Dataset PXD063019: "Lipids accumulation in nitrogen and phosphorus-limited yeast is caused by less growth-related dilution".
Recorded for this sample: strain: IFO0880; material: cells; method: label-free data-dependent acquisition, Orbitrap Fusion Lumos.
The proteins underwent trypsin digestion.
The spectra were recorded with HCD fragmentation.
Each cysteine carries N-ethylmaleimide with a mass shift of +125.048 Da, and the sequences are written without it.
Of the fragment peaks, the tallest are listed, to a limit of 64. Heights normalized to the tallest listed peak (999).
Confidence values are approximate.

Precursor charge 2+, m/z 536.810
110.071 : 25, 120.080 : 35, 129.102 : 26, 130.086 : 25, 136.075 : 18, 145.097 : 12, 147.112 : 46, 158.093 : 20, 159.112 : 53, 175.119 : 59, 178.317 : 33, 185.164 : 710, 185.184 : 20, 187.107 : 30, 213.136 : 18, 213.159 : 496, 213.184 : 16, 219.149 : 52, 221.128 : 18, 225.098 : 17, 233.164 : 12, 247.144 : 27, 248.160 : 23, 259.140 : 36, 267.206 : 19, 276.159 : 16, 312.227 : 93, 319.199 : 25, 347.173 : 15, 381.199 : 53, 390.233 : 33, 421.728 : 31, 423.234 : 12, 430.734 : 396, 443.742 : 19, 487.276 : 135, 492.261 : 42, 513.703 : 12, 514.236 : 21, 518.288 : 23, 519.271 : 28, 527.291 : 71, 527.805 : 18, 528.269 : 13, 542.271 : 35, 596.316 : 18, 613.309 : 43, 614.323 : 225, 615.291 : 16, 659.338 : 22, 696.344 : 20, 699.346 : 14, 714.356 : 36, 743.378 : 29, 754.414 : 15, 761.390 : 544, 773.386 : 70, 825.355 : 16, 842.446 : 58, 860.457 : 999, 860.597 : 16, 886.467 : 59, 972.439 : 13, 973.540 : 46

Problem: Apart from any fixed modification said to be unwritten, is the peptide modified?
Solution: Modifications to report: none.

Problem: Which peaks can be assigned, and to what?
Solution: 110.07 = H immonium | 120.08 = F immonium | 129.10 = y1-H2O | 130.09 = y1-NH3 | 147.11 = y1 | 185.16 = a2 | 213.16 = b2 | 219.15 = int. VF-CO | 225.10 = int. SH | 247.14 = int. VF | 248.16 = y2 | 312.23 = b3 | 319.20 = y3 | 381.20 = y7++ | 390.23 = y4 | 421.73 = y8-H2O++ | 430.73 = y8++ | 487.28 = y9++ | 527.29 = y5 | 527.81 = p-H2O++ | 596.32 = y6-H2O | 614.32 = y6 | 743.38 = y7-H2O | 754.41 = b7 | 761.39 = y7 | 842.45 = y8-H2O | 860.46 = y8 | 973.54 = y9

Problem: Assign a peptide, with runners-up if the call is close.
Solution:
- VIVFSHAATK (prob. 0.99)

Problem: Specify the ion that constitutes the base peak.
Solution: m/z 860.457 is labelled y8, which refers to the last 8 residues (VFSHAATK), charge 1+.